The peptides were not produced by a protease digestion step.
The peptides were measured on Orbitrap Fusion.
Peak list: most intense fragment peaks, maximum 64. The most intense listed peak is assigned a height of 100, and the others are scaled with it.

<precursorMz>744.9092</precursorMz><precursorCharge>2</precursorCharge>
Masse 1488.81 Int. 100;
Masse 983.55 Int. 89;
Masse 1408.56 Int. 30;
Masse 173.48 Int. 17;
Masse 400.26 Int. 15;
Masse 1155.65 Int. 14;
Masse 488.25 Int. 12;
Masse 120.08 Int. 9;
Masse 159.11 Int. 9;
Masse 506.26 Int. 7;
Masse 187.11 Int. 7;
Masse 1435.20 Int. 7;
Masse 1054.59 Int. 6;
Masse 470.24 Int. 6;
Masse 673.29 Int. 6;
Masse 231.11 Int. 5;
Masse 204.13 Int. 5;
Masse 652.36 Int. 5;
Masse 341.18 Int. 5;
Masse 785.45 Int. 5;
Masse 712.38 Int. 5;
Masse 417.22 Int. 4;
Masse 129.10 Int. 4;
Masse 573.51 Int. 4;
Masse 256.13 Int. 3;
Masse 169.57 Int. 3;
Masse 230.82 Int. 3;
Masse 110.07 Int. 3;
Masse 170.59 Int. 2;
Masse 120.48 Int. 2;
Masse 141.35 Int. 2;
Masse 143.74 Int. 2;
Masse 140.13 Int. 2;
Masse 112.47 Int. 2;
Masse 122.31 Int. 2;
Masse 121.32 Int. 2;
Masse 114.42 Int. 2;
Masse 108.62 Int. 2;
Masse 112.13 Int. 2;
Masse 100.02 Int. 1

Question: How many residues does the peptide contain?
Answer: 15 residues in total.

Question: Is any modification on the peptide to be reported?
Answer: The answer is no.

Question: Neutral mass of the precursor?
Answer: 1487.804 Da, calculated as (m/z − 1.00728) × 2.

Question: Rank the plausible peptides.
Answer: SVFTAPTGISQPVGK (confidence 0.99)

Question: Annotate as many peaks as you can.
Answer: 204.13: y2; 400.26: y4; 785.45: y8; 983.55: y10; 1054.59: y11; 1155.65: y12; 187.11: b2; 506.26: b5; 129.10: y1-H2O; 417.22: b4-H2O; 488.25: b5-H2O; 159.11: a2; 1488.81: p; 256.13: int. PTG; 120.08: immonium F

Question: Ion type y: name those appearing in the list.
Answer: y2, y4, y8, y10, y11 and y12.